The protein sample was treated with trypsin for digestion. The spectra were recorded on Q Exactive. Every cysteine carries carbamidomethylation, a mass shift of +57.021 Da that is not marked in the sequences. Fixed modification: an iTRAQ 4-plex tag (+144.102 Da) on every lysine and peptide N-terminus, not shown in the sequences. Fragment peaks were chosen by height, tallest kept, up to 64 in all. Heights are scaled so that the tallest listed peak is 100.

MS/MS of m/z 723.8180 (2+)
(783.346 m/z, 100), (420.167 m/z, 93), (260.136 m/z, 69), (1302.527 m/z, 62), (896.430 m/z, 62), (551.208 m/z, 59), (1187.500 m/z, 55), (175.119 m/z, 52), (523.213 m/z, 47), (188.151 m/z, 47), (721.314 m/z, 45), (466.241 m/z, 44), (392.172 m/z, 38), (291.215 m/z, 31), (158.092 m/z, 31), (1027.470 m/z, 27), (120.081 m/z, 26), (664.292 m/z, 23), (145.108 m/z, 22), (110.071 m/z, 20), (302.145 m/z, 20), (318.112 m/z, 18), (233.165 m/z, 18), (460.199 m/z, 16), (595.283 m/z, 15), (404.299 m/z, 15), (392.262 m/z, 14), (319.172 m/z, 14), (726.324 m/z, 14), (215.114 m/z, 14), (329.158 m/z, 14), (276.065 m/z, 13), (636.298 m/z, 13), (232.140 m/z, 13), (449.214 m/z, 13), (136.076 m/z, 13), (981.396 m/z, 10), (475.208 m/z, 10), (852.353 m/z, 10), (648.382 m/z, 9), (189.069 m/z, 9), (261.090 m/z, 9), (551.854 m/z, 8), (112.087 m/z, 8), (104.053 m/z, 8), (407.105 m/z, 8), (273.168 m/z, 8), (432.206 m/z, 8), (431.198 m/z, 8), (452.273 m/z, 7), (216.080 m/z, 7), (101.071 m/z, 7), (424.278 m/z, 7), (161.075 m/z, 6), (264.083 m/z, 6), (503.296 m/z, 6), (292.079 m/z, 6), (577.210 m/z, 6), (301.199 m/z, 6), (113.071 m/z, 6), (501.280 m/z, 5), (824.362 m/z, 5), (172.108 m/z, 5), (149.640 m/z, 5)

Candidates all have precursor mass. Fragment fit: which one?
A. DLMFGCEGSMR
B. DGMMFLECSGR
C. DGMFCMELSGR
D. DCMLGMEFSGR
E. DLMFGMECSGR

D fits best.

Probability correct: 0.99
Explained peaks:
104.05,immonium M
112.09,immonium R-NH3
120.08,immonium F
145.11,intact tag
158.09,y1-NH3
161.08,internal GM-CO
175.12,y1
189.07,internal GM
215.11,y2-NH3
232.14,y2
260.14,b1
261.09,internal ME
264.08,internal CM-CO
292.08,internal CM
302.15,y3-NH3
318.11,internal GME
319.17,y3
392.17,y7²⁺
420.17,b2
431.20,internal LGME
449.21,y4-NH3
466.24,y4
523.21,a3
551.21,b3
595.28,y5
636.30,a4
664.29,b4
721.31,b5
726.32,y6
783.35,y7
824.36,a6
852.35,b6
896.43,y8
981.40,b7
1027.47,y9
1187.50,y10